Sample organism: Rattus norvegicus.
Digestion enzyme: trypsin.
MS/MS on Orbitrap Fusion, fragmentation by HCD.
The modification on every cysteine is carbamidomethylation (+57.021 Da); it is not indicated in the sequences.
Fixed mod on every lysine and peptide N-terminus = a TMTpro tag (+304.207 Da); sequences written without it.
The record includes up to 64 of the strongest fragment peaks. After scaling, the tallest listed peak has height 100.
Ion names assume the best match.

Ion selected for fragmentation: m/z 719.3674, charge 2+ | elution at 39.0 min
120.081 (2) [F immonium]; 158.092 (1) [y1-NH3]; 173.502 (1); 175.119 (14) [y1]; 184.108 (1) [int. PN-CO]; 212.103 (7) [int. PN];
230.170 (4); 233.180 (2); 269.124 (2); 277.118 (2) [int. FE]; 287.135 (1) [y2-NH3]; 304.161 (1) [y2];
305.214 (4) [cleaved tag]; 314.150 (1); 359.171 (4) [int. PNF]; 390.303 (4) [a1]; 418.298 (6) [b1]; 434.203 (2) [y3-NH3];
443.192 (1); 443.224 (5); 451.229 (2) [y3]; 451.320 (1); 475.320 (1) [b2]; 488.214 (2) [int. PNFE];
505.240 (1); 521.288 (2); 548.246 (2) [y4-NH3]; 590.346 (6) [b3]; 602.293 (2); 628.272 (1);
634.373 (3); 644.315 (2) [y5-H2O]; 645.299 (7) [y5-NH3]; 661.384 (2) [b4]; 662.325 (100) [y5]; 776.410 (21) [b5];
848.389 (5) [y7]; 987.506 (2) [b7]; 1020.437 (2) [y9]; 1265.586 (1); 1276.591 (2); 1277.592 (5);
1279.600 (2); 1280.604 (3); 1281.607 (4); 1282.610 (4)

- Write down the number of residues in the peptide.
  10 residues long.

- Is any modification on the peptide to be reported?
  Modifications to report: none.

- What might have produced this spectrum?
  LGDADPNFER [0.99]

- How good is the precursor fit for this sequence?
  We calculate m/z 719.3683, so the error is -1.3 ppm.

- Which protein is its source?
  Serine/threonine-protein kinase SIK3 (Sik3, M0RD40), residues 319 to 328.

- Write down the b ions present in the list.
  b1, b2, b3, b4, b5 and b7.